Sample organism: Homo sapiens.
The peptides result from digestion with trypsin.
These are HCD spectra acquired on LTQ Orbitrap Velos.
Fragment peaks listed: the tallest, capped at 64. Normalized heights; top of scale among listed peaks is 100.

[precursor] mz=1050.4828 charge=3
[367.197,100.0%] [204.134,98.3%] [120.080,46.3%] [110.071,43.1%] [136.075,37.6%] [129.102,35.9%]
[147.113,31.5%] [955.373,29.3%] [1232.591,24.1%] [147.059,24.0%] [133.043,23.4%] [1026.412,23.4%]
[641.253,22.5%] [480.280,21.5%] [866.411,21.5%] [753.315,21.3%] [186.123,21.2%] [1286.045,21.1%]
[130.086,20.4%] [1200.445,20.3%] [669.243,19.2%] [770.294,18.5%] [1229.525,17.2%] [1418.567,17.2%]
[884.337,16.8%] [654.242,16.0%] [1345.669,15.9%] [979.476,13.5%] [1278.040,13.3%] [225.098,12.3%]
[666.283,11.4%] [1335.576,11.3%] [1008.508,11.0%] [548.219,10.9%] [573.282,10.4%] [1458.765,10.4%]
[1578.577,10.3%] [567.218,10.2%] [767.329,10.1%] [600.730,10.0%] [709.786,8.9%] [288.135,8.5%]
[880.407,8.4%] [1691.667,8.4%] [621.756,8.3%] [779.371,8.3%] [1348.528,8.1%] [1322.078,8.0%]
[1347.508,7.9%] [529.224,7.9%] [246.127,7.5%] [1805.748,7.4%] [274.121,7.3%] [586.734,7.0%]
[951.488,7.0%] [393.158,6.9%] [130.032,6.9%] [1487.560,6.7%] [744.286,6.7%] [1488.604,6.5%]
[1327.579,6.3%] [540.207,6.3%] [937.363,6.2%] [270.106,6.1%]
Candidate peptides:
1. ASEEDHTNAAC(+71.04)FAC(+57.02)ILLSHGEENVIYGK (prob. 90%)
Calculated monoisotopic mass: 3148.4230 Da | Error: +1.1 ppm | Intensity explained: 75% | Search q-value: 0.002 | From protein: Caspase-7 (CASP7, P55210) | Position in protein: 126-153 | Organism: Homo sapiens | Observed mass: 3148.427 Da
Annotation: 367.197 (y3) | 204.134 (y2) | 120.080 (imm F) | 110.071 (imm H) | 136.075 (imm Y) | 129.102 (y1-H2O) | 147.113 (y1) | 955.373 (b9) | 1232.591 (y11) | 133.043 (imm C(cam)) | 1026.412 (b10) | 641.253 (a6) | 480.280 (y4) | 186.123 (y2-H2O) | 1286.045 (b23++) | 130.086 (y1-NH3) | 1200.445 (b11) | 669.243 (b6) | 770.294 (b7) | 1418.567 (b13) | 884.337 (b8) | 1345.669 (y12) | 225.098 (internal SH) | 1335.576 (b24++) | 1008.508 (y9) | 573.282 (y10++) | 1458.765 (y13) | 1578.577 (b14) | 600.730 (b11++) | 709.786 (b13++) | 1691.667 (b15) | 1347.508 (b12) | 246.127 (internal C(+57.02)I-CO) | 274.121 (internal C(+57.02)I) | 951.488 (y8) | 393.158 (internal AC(+71.04)F) | 937.363 (b9-H2O) | 270.106 (b3-H2O)